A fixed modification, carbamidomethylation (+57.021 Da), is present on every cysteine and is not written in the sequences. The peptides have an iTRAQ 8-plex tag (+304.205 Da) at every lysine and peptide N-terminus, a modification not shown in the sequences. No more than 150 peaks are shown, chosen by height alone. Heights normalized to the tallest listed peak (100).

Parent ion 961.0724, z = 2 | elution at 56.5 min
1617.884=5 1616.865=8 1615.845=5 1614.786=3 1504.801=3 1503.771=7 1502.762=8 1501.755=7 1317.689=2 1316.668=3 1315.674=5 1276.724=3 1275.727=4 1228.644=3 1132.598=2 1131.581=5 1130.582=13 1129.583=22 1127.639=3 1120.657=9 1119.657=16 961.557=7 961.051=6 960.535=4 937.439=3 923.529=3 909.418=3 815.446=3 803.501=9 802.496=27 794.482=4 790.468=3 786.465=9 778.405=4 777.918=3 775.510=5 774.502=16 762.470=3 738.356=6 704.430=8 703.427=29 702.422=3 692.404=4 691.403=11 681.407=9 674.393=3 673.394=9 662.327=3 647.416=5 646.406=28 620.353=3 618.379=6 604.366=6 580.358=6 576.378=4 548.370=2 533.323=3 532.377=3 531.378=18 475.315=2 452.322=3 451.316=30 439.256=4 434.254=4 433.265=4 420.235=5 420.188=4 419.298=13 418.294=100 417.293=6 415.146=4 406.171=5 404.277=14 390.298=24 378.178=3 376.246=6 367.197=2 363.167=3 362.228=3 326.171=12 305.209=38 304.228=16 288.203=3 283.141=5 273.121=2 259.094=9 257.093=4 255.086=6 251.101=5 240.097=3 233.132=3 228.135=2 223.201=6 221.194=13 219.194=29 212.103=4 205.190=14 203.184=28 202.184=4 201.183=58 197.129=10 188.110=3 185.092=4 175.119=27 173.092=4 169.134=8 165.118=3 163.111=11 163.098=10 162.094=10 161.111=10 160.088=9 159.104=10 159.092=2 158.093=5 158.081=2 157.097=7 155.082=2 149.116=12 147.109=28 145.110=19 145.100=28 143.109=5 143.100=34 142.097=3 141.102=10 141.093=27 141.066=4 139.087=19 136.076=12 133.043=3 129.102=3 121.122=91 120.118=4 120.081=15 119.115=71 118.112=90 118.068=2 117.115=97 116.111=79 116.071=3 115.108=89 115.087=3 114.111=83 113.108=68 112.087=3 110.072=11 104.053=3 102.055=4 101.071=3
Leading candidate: IIDGVPVEITEK
Confidence: firm
Mods: only the fixed ones
Chemical formula: C73[13C]14H149N19[15N]2O26
Mass error: -4.7 ppm
Explained intensity: 56%
Backbone bonds with an ion: 10 of 11
From protein: Periostin (POSTN, Q15063)
Residues: 736-747
Protein's organism: Homo sapiens
Precursor neutral mass: 1920.130 Da
Order not shown by the fragments: P6-V7
Assignments: 102.055 [immonium E], 113.108 [reporter ion], 114.111 [reporter ion], 115.108 [reporter ion], 116.111 [reporter ion], 117.115 [reporter ion], 118.112 [reporter ion], 119.115 [reporter ion], 120.118 [reporter ion], 121.122 [reporter ion], 305.209 [cleaved tag], 326.171 [internal-PVE], 390.298 [a(1)], 418.294 [b(1)], 419.298 [b(1) 13C], 439.256 [internal-PVEI], 451.316 [y(1)], 452.322 [y(1) 13C], 531.378 [b(2)], 532.377 [b(2) 13C], 580.358 [y(2)], 646.406 [b(3)], 681.407 [y(3)], 703.427 [b(4)], 704.430 [b(4) 13C], 774.502 [a(5)], 775.510 [a(5) 13C], 794.482 [y(4)], 802.496 [b(5)], 803.501 [b(5) 13C], 923.529 [y(5)], 1119.657 [y(7)], 1120.657 [y(7) 13C], 1127.639 [b(8)], 1275.727 [y(9)], 1276.724 [y(9) 13C]

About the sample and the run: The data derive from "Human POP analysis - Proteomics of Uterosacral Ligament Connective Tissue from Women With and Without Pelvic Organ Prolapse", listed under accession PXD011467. Taxon: Homo sapiens. The study looks for proteins that differ in uterosacral ligament connective tissue between women with pelvic organ prolapse and control women. Tissue from four prolapse patients and four controls was labelled with iTRAQ, and the labelled samples were pooled and analysed together; candidates were checked by western blot. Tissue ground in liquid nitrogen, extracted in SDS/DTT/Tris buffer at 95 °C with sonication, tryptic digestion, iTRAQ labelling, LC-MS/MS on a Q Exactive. The sample: material: uterosacral ligament connective tissue. Proteins were digested with trypsin. MS/MS acquired on Q Exactive.